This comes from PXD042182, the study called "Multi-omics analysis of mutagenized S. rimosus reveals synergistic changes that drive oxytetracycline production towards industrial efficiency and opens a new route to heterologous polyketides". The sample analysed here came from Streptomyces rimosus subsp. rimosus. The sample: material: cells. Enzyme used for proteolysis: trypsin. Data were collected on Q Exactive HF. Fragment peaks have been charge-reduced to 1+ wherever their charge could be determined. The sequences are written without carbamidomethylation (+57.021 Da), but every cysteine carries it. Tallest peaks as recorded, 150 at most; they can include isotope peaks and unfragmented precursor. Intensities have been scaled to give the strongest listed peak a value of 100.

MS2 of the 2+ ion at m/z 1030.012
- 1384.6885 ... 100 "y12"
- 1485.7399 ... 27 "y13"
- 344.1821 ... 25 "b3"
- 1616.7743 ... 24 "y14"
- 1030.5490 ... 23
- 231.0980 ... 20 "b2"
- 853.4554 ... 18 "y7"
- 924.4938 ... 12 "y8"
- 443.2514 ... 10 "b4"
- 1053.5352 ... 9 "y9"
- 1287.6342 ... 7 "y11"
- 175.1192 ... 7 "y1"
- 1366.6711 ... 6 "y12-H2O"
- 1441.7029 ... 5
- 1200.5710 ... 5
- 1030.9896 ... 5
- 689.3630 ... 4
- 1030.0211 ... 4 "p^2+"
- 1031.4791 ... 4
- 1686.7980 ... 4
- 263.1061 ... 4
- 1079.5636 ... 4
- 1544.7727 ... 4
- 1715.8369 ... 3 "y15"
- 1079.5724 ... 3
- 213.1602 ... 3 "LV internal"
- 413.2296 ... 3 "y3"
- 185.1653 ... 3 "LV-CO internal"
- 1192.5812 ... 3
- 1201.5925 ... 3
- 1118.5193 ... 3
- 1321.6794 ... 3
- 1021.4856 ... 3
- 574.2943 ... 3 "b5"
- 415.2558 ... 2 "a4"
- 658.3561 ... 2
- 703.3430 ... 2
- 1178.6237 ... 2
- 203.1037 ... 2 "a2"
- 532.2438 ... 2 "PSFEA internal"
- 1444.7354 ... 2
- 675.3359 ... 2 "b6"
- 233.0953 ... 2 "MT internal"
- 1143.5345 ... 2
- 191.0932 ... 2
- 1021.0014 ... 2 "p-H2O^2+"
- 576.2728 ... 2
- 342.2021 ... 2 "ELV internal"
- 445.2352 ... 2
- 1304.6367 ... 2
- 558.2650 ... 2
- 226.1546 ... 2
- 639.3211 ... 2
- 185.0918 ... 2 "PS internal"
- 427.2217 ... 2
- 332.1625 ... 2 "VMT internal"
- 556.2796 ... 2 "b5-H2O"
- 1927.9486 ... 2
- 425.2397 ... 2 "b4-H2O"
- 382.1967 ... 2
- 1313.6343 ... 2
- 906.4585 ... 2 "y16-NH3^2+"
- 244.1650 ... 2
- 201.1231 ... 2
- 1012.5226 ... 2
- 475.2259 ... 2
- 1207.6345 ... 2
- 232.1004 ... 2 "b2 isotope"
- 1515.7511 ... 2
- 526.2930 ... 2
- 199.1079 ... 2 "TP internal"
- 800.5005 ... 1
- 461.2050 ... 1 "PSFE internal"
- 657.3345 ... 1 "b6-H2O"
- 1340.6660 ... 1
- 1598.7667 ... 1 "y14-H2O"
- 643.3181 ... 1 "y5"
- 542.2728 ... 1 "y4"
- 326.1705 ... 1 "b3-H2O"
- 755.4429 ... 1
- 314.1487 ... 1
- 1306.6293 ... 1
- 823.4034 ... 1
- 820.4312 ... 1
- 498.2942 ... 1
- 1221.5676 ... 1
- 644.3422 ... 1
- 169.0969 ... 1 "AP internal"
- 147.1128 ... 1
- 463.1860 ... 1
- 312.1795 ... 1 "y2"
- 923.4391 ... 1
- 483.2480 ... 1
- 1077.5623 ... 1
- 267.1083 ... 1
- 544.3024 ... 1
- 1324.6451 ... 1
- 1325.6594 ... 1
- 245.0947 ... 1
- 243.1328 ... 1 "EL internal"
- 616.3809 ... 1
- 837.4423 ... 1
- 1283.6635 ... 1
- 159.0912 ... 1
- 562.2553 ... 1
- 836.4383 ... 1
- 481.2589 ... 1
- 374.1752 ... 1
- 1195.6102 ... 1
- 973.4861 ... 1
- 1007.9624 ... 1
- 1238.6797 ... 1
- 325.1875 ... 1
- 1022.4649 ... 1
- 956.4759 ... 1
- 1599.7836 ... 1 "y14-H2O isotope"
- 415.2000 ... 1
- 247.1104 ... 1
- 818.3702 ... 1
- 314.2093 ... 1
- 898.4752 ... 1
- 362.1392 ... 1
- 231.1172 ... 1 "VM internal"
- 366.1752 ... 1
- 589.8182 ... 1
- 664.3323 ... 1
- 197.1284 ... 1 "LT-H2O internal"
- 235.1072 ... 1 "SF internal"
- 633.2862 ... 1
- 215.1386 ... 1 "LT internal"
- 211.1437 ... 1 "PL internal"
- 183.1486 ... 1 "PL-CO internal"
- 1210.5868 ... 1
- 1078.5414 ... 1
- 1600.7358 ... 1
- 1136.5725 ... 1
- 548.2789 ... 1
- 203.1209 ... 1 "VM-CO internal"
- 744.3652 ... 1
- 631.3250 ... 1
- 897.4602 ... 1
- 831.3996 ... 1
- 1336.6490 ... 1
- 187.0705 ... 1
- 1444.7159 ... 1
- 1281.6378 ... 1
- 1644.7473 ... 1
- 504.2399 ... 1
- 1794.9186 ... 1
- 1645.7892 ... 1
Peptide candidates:
  TELVMTPSFEAPLTETHR [near certain, 99%]
Modifications: none
Elemental formula: C90H143N23O30S
Calculated monoisotopic mass: 2058.0092 Da
Explained intensity: 65%
Bond coverage: 14 of 17
Precursor neutral mass: 2058.009 Da
Stretches of unproven order: T1-E2, S8-F9, P12-L13